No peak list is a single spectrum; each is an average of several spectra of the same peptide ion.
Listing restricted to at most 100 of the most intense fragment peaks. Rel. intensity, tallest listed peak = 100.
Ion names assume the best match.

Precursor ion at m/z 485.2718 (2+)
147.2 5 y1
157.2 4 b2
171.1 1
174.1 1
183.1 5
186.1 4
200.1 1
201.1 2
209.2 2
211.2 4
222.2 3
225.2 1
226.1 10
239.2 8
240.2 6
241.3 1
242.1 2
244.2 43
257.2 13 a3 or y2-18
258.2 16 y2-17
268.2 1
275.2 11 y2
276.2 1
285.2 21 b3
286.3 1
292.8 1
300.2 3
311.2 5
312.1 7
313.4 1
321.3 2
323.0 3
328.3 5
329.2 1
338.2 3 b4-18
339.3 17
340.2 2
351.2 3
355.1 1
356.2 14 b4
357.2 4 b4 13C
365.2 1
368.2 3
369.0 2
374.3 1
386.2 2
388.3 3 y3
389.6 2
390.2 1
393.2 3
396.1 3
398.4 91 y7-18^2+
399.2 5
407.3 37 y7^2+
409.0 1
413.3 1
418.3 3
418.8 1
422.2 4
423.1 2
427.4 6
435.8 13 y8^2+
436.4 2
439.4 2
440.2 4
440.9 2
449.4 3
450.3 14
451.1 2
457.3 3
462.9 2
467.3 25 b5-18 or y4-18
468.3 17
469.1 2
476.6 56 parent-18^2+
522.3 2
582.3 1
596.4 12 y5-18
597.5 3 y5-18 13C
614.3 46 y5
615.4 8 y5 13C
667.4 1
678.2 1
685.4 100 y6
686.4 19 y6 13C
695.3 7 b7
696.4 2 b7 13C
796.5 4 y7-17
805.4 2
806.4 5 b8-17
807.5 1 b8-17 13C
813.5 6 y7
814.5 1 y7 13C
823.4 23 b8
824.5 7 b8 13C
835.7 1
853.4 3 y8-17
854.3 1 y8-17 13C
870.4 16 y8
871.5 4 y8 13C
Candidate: VGQAEPIQK (99%)
PTMs: none | Elemental formula: C42H72N12O14 | Theoretical neutral mass: 968.5291 Da | Explained intensity: 70% | From protein: Small ribosomal subunit protein eS24B (rps2402, O59865) | Location: 94-102 | Taxon: Schizosaccharomyces pombe | Residues the ladder does not order: E5-P6

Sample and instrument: The sample originates from Schizosaccharomyces pombe. Fragmentation used: CID. Fragment masses are of low resolution, good to about 0.5 m/z.